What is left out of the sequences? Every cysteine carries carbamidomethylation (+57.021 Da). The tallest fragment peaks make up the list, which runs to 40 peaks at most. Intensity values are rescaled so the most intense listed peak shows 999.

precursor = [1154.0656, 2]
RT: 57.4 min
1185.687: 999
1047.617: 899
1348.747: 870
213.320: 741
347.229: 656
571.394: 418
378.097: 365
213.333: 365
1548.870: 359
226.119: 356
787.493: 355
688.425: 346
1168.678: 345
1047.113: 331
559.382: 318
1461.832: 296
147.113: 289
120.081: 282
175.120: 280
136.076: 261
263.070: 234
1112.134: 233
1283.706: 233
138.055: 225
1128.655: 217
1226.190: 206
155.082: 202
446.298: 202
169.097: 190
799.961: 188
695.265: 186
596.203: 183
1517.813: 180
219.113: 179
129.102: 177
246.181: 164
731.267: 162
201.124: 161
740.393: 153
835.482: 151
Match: FADDM(+15.99)YSLYGGNAVVELVTVK, probability 99%
Modified residues: oxidation on M5
Explained intensity: 55%
Bonds covered: 14 of 20
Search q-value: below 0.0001
From protein: Renin receptor (ATP6AP2, O75787)
Precursor neutral mass: 2306.117 Da
Labelled peaks:
mz,ion
1185.687,y12
1348.747,y13
347.229,y3
378.097,internal DDM(+15.99)
1548.870,y15
787.493,y7
688.425,y6
559.382,y5
1461.832,y14
147.113,y1
120.081,immonium F
136.076,immonium Y
263.070,internal DM(+15.99)
1128.655,y11
446.298,y4
695.265,b6-CH4SO
596.203,b5
219.113,b2
129.102,y1-H2O
246.181,y2
201.124,internal SL

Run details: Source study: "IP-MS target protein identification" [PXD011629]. Experimental condition: material: SDS-PAGE gel band of immunoprecipitate; treatment: immunoprecipitation with monoclonal antibody; extract: antibody pull-down, in-gel digest. Digestion protease: trypsin. The fragmentation method was HCD.